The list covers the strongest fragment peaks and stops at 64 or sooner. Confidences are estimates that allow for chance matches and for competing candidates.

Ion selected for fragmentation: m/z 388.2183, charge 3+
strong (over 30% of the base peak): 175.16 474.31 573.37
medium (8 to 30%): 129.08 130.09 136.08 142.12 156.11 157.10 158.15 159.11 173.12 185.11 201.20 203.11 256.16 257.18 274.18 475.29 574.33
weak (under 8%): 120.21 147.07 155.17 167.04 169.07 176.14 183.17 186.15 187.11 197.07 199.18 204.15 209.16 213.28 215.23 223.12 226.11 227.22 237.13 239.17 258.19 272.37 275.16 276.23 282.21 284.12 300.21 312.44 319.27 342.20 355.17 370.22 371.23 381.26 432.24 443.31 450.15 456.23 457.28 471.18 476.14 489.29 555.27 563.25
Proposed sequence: [+42.0106]-SSGKSSLSLVR
Conf.: 0.90
Calculated monoisotopic mass: 1161.6354 Da
Matched intensity: 44%
Bonds covered: 4 of 10
From protein: Fibroblast growth factor receptor 4 (Fgfr4, Q03142)
Protein positions: 421-431
Peak assignments:
130.09: b1
157.10: y1-H2O
158.15: y1-NH3
175.16: y1
256.16: b3-H2O or y2-H2O
257.18: y2-NH3
274.18: y2 or b3
474.31: y4
475.29: y4 iso1
489.29: b5

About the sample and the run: The sample was sourced from Mus musculus. The study asks how inhibiting Hsp90 in the spinal cord changes mu-opioid receptor signaling and morphine pain relief in mice. For proteomics, spinal cord lysates from mice treated intrathecally with the Hsp90 inhibitor 17-AAG or with vehicle (3 mice each) were compared by label-free quantitative proteomics. Experimental condition: material: spinal cord lysate; extract: SDS-PAGE gel slice, in-gel trypsin digest. MS/MS acquired on Orbitrap Fusion Lumos. MS2 resolution: low (0.5 m/z tolerance).